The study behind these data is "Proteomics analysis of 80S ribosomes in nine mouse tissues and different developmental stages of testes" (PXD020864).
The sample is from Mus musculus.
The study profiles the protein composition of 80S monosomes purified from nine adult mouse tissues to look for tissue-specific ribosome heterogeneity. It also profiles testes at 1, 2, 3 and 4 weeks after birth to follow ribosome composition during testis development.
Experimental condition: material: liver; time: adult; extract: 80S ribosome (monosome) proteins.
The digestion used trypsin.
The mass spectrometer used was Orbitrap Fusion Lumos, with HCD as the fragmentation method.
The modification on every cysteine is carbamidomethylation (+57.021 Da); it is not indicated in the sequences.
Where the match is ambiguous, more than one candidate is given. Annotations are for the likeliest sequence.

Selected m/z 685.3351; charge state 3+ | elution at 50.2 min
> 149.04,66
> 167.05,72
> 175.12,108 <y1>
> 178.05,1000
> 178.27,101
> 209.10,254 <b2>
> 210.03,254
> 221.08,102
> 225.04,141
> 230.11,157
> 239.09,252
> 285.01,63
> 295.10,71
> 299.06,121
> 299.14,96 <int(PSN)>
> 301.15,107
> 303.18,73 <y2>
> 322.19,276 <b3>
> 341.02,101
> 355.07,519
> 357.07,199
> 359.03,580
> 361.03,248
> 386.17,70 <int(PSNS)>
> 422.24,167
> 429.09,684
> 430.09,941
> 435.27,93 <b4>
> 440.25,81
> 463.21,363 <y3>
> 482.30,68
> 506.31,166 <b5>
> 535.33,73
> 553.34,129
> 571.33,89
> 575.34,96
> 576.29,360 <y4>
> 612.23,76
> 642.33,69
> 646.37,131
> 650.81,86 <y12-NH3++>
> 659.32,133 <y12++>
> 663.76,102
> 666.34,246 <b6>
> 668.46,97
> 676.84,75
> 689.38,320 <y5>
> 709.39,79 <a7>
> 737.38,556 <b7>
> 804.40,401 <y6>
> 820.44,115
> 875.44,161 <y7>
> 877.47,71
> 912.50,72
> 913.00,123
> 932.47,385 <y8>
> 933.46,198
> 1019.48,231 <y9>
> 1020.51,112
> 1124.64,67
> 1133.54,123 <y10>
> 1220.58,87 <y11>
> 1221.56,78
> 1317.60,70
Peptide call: AHILACAPSNSGADLLCQR
Confidence: firm, 99%
Also possible: none in contention
PTMs: only the fixed ones
Formula: C84H140N28O28S2
Error: +0.1 ppm
Explained intensity: 37%